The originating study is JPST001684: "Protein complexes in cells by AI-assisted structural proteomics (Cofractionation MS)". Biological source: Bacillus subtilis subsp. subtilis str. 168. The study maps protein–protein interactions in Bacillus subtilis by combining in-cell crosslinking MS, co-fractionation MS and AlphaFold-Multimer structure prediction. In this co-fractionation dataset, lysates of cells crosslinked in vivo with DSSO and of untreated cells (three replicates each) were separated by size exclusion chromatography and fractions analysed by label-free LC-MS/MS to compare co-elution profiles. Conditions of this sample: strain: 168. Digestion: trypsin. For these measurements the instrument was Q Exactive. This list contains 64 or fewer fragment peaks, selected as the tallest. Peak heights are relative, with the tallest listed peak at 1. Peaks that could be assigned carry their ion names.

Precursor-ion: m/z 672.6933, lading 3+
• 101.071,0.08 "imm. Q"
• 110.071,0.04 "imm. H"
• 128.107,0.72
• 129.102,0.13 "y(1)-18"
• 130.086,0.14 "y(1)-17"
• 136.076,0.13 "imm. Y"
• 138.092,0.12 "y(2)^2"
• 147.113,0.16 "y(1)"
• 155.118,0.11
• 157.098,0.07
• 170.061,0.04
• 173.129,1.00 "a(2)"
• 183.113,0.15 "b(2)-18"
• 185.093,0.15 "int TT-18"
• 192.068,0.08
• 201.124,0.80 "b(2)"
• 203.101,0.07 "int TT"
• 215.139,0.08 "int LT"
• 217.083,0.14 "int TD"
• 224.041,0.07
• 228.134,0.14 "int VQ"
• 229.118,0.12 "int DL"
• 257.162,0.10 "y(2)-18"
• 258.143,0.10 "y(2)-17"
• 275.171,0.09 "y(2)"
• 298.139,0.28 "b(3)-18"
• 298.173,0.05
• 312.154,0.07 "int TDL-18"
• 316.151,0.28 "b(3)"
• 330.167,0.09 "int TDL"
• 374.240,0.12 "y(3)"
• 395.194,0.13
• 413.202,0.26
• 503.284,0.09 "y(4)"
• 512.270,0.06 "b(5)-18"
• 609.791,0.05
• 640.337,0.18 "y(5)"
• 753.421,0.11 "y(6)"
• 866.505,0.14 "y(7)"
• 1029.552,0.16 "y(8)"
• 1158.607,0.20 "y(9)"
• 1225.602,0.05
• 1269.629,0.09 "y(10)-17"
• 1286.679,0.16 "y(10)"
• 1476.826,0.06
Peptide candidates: {"VTDLTTVQEYLLHEVQK": "99%"}
PTMs: none; Elemental formula: C90H146N22O30; Error: +0.3 ppm; Explained intensity: 77%; Source protein: DNA-directed RNA polymerase subunit beta' (rpoC, P37871); Protein positions: 1037-1053; Species: Bacillus subtilis; Order not fixed by the main ion series: V1-T2, L4-V7